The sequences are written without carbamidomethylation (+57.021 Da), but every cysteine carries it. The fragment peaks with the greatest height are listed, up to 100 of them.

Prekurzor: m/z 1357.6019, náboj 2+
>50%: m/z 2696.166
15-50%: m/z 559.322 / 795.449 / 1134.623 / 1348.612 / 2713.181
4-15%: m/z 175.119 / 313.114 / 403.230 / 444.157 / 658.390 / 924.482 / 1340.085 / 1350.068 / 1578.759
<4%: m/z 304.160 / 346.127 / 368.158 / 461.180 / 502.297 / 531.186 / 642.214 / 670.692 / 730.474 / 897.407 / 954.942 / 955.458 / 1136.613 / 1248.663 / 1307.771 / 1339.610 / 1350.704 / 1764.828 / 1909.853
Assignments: 175.119 = y1, 304.160 = y2, 313.114 = b3-NH3, 403.230 = y3, 444.157 = b4-NH3, 461.180 = b4, 502.297 = y4, 531.186 = b5-NH3, 559.322 = y5, 658.390 = y6, 795.449 = y7, 924.482 = y8, 954.942 = y19++, 1134.623 = y10, 1248.663 = y11, 1348.612 = prec-H2O++, 1578.759 = y15, 1764.828 = y17
Peptide candidates: {"QSNMSEESGGEGGDTNPLEHVGVVER": 0.99}
Backbone bonds with an ion: 14 of 25; Source protein: Sodium stibogluconate resistance protein (Tb07.27E10.660, Q57ZF5); Location: 168-193; Species: Trypanosoma brucei

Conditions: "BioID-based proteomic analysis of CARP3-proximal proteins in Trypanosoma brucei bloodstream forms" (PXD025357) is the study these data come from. Material from Trypanosoma brucei was analysed. Proteins were proteolysed with trypsin. Instrument = Q Exactive. The peak lists were processed by MaxQuant, which moves fragments of known charge to their 1+ m/z.